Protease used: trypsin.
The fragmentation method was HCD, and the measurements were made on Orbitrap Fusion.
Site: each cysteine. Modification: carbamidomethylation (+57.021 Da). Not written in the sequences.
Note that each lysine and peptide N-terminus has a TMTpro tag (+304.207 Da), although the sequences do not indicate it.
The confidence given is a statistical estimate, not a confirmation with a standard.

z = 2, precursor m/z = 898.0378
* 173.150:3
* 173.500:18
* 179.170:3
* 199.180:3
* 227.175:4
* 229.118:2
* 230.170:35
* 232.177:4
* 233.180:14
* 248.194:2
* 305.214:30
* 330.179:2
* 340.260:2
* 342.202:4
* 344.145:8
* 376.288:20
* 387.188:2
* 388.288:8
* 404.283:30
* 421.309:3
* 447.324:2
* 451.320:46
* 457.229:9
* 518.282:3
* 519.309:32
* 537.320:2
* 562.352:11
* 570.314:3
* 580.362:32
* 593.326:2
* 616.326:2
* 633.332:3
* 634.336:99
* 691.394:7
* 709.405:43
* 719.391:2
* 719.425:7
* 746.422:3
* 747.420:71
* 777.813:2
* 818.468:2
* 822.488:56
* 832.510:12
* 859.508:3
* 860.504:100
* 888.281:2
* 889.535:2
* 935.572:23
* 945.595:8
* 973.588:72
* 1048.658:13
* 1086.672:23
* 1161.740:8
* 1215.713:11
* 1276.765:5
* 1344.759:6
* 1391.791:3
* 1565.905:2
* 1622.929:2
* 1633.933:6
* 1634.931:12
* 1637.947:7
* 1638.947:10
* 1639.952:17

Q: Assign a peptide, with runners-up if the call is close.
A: VDDLLIIEEK - 99%

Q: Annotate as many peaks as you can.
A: y(1) = 451.320, y(2) = 580.362, y(3) = 709.405, y(4) = 822.488, y(5) = 935.572, y(6) = 1048.658, y(7) = 1161.740, y(8) = 1276.765, y(9) = 1391.791, b(1) = 404.283, b(2) = 519.309, b(3) = 634.336, b(4) = 747.420, b(5) = 860.504, b(6) = 973.588, b(7) = 1086.672, b(8) = 1215.713, b(9) = 1344.759, y(2)-18 = 562.352, y(3)-18 = 691.394, b(3)-18 = 616.326, a(1) = 376.288, a(4) = 719.425, a(5) = 832.510, a(6) = 945.595, LL-28 internal = 199.180, LL internal = 227.175, DL internal = 229.118, LLI internal = 340.260, DLL internal = 342.202, DDL internal = 344.145, DDLL internal = 457.229, whole tag = 305.214

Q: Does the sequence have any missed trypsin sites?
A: No, none.

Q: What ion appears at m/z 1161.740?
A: The ion observed at m/z 1161.740 is y(7). It represents the last 7 residues (LLIIEEK), charge 1+.

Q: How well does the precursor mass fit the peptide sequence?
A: Using the theoretical m/z of 898.0391, one obtains an error of -1.4 ppm.